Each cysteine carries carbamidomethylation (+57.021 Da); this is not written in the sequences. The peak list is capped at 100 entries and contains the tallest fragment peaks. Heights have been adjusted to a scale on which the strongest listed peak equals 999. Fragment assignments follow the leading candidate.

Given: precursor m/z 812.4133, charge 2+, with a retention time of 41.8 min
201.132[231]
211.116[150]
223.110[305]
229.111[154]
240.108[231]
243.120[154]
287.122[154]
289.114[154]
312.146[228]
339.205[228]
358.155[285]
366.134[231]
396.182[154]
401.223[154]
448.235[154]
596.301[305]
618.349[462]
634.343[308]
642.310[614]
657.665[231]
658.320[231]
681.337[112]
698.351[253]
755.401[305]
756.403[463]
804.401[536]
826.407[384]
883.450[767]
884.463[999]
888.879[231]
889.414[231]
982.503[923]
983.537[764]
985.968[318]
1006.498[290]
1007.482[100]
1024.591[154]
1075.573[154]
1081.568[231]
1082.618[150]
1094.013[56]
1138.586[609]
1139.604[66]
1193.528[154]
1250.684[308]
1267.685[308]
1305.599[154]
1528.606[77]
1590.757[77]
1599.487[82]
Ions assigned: 448.235 [y3+ +LCR] | 618.349 [y5+ +GL] | 755.401 [y6+ +H] | 826.407 [y7+ +A] | 883.450 [y8+ +G] | 982.503 [y9+ +V] | 1081.568 [y10+ +V] | 1138.586 [y11+ +G] | 698.351 [y13++ +EQ] | 229.111 [b2+ +DL] | 358.155 [b3+ +E] | 642.310 [b6+ +QGV] | 1006.498 [b10+] | 1139.604 [y11+ M+1]
Proposed peptide: DLEQGVVGAHGLLCR - confident, 99%
PTMs: only the fixed ones
Chemical formula: C68H114N22O22S
Explained intensity: 38%
Bond coverage: 10 of 14
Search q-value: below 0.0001
Observed mass: 1622.812 Da
Residues the ladder does not order: D1-L2, G11-L12, L13-R15

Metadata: The peptides come from proteins digested with trypsin.